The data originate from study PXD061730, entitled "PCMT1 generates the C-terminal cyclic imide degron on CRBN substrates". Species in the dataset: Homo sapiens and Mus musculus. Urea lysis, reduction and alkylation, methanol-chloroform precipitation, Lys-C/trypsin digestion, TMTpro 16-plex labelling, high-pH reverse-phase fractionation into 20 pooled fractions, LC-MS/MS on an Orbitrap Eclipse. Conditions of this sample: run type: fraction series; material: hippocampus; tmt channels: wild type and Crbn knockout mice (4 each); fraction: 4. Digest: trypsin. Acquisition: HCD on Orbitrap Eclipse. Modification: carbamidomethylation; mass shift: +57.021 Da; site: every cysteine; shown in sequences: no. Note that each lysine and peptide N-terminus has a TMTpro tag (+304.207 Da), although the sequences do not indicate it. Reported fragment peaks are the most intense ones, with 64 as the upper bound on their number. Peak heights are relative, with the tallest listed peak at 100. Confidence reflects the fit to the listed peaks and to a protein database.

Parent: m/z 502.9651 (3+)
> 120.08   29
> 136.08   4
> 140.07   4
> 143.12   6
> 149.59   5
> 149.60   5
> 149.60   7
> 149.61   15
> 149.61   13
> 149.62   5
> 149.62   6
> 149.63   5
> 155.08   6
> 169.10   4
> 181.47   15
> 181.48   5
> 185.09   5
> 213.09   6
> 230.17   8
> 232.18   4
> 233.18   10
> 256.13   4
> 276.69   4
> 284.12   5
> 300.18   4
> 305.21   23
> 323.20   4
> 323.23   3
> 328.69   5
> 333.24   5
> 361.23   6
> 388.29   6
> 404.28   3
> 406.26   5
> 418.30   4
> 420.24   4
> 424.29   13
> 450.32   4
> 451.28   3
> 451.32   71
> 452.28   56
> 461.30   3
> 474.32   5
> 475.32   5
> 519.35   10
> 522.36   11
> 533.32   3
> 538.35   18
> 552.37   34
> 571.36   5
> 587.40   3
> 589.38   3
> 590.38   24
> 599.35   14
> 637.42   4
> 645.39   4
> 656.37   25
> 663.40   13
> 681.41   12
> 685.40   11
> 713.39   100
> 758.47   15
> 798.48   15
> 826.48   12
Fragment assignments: 451.32: y1+, 552.37: y2+, 276.69: y2++, 681.41: y3+, 452.28: b1+, 599.35: b2+, 656.37: b3+, 713.39: b4+, 826.48: b5+, 663.40: y3-H2O+, 424.29: a1+, 571.36: a2+, 685.40: a4+, 798.48: a5+, 120.08: imm. F, 305.21: cleaved tag
Assignment: FFGGLETK
Confidence: 99%
Lower-ranked matches: none in contention
Formula: C59[13C]14H113N11[15N]4O18
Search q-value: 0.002
Precursor neutral mass: 1505.873 Da